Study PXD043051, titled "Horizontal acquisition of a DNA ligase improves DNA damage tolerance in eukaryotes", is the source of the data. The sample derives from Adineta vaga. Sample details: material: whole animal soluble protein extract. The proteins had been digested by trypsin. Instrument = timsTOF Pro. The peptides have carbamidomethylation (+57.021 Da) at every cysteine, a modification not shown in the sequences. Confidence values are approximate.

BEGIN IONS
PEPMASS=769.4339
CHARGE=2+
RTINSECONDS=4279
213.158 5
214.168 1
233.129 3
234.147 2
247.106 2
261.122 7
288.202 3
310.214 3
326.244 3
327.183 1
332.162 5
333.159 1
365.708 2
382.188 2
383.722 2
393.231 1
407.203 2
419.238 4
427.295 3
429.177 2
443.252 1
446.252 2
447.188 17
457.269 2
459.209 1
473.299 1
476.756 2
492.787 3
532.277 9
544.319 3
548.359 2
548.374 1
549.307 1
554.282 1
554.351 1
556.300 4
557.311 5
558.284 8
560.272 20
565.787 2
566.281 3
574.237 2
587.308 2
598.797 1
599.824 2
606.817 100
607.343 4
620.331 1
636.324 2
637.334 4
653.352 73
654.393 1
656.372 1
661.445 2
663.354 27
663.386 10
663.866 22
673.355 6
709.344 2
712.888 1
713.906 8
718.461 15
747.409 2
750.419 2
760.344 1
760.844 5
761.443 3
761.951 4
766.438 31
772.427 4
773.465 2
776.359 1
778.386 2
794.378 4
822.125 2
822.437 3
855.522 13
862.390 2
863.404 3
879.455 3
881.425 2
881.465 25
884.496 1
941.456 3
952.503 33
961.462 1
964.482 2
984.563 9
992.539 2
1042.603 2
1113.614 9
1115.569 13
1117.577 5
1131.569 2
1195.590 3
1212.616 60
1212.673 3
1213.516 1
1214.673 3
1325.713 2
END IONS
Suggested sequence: IVIPYADIPHFPR [near certain, 99%]
PTMs: none; Elemental formula: C75H112N18O17; Theoretical neutral mass: 1536.8453 Da; Precursor mass error: +5.2 ppm; Explained intensity: 66%; Backbone bonds with an ion: 10 of 12; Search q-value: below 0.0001; From protein: Purine nucleoside phosphorylase (XAT740_LOCUS20147, A0A814RNK1); Location: 693-705; Observed mass: 1536.853 Da
Ion assignments:
- 213.158: b2
- 233.129: int(PY-CO)
- 261.122: int(PY)
- 310.214: int(VIP)
- 326.244: b3
- 332.162: int(PYA)
- 382.188: int(PHF)
- 383.722: y6^2+
- 419.238: y3
- 447.188: int(PYAD)
- 476.756: y8^2+
- 556.300: y4
- 558.284: y9^2+
- 560.272: int(PYADI)
- 606.817: y10^2+
- 636.324: y5-NH3
- 653.352: y5
- 663.354: y11^2+
- 712.888: y12^2+
- 766.438: y6
- 772.427: b7
- 881.465: y7
- 952.503: y8
- 1115.569: y9
- 1195.590: y10-NH3
- 1212.616: y10
- 1325.713: y11